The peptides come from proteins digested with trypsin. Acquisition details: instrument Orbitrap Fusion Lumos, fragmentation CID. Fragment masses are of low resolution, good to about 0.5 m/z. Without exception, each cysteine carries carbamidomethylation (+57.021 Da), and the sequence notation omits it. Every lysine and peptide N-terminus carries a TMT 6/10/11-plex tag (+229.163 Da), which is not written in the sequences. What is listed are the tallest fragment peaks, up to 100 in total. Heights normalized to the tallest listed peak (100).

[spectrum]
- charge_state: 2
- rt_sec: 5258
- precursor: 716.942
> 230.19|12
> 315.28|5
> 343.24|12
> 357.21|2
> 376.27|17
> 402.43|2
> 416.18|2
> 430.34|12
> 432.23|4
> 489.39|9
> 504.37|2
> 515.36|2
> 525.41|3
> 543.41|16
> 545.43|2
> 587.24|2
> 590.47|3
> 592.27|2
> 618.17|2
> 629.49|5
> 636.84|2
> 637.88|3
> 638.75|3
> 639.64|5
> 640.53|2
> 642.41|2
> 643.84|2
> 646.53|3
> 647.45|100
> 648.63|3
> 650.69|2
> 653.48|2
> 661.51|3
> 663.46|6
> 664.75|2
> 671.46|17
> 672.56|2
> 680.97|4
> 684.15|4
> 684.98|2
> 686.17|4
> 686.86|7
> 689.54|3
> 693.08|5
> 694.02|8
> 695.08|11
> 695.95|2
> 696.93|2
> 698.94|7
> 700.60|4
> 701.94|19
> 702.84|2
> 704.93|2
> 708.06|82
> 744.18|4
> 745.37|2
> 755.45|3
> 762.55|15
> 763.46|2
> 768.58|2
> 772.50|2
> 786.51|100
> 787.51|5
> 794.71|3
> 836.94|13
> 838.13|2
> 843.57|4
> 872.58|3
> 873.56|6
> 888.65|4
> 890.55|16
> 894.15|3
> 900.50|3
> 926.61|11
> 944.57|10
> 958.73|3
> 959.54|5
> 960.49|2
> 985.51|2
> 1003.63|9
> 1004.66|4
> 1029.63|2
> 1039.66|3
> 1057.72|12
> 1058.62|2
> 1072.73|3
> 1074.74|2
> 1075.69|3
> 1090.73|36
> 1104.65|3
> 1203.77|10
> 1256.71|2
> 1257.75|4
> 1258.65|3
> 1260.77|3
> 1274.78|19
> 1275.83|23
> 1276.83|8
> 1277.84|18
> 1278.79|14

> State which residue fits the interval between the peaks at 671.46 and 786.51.
The observed gap, 115.05, agrees with the residue mass of aspartate (D), 115.03.

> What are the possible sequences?
1. LSLQDGTLK, probability 99%

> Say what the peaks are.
{"a1": 315.28, "b1": 343.24, "y1": 376.27, "b2": 430.34, "y2": 489.39, "a3": 515.36, "b3-H2O": 525.41, "b3": 543.41, "y3": 590.47, "y4-H2O": 629.49, "y4": 647.45, "y4 isotope": 648.63, "b4-H2O": 653.48, "b4": 671.46, "b4 isotope": 672.56, "parent-H2O^2": 708.06, "y5": 762.55, "y5 isotope": 763.46, "b5": 786.51, "b5 isotope": 787.51, "b6": 843.57, "y6-H2O": 872.58, "y6-NH3": 873.56, "y6": 890.55, "b7-H2O": 926.61, "b7": 944.57, "y7": 1003.63, "y7 isotope": 1004.66, "b8-H2O": 1039.66, "b8": 1057.72, "b8 isotope": 1058.62, "y8-H2O": 1072.73, "y8": 1090.73}

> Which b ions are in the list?
b1, b2, b3, b4, b5, b6, b7 and b8.

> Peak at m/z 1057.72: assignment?
The ion b8 accounts for m/z 1057.72: the first 8 residues (LSLQDGTL), charge 1+.